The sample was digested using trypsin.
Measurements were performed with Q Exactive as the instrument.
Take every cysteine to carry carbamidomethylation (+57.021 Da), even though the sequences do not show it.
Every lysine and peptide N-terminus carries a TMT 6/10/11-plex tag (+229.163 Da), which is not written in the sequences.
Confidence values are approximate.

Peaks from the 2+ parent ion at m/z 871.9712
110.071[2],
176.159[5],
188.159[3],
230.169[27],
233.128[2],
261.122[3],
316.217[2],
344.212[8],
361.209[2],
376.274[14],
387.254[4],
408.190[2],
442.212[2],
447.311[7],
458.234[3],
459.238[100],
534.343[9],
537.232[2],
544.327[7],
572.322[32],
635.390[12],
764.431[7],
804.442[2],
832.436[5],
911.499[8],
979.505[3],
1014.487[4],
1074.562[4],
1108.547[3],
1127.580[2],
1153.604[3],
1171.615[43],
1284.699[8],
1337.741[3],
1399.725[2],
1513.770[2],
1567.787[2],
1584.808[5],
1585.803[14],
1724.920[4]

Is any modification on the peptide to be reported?
The answer is no.

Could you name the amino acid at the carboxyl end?
K, lysine.

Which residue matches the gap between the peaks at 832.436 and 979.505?
The gap amounts to 147.069; the matching residue is phenylalanine (F) at residue mass 147.068.

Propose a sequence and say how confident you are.
NDIPYFETSAK
Confidence: almost certain

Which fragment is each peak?
230.169: intact tag; 233.128: internal-PY-CO; 261.122: internal-PY; 316.217: a1; 344.212: b1; 376.274: y1; 408.190: internal-PYF; 442.212: b2-NH3; 447.311: y2; 459.238: b2; 534.343: y3; 537.232: internal-PYFE; 544.327: a3; 572.322: b3; 635.390: y4; 764.431: y5; 804.442: a5; 832.436: b5; 911.499: y6; 979.505: b6; 1074.562: y7; 1108.547: b7; 1153.604: y8-H2O; 1171.615: y8; 1284.699: y9; 1399.725: y10

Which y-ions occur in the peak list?
y1, y2, y3, y4, y5, y6, y7, y8, y9 and y10.

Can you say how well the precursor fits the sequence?
The calculated m/z comes out at 871.9719, for an error of -0.8 ppm.

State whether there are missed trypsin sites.
Count: 0.

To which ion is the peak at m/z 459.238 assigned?
m/z 459.238 corresponds to b2, i.e. the first 2 residues (ND), charge 1+.